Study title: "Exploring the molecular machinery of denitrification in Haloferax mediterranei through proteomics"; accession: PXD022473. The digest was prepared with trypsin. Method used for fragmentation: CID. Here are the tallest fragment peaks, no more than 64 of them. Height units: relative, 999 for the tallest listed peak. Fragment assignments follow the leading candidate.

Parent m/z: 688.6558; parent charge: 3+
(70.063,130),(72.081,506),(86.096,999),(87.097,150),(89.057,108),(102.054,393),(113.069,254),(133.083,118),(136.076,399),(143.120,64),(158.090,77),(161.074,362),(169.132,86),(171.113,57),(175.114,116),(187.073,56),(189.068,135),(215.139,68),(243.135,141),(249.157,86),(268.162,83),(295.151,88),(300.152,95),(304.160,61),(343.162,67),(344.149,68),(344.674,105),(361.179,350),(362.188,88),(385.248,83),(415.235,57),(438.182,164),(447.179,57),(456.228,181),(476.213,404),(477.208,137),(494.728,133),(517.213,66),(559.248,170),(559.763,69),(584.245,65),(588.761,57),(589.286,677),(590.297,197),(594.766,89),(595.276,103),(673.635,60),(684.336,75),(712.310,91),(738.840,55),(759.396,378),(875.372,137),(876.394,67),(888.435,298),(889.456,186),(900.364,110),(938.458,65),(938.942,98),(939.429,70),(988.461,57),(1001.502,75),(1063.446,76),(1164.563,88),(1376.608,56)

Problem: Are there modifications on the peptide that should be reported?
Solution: Modifications to report: none.

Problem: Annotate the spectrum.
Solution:
  70.063 P immonium
  72.081 V immonium
  86.096 L/I immonium
  102.054 E immonium
  136.076 Y immonium
  158.090 y1-17
  161.074 a2
  171.113 internal VA
  187.073 internal AD
  189.068 b2
  215.139 internal LE-28
  243.135 internal LE
  268.162 internal PVA
  295.151 y5^2+
  300.152 internal EAV
  304.160 y2
  361.179 y3
  456.228 b5
  476.213 y4
  589.286 y5
  738.840 y13-17^2+
  759.396 y7
  888.435 y8
  900.364 b9
  938.458 y17^2+
  1063.446 b10
  1376.608 b13

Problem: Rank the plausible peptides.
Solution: {"GMPVADAEEYLEAVIDGER": "very strong"}

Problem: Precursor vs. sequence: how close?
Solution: Error in ppm: -3.0 (calculated m/z 688.6579).

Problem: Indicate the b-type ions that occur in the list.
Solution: b2, b5, b9, b10 and b13.

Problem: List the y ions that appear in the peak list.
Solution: y2, y3, y4, y5, y7, y8 and y17.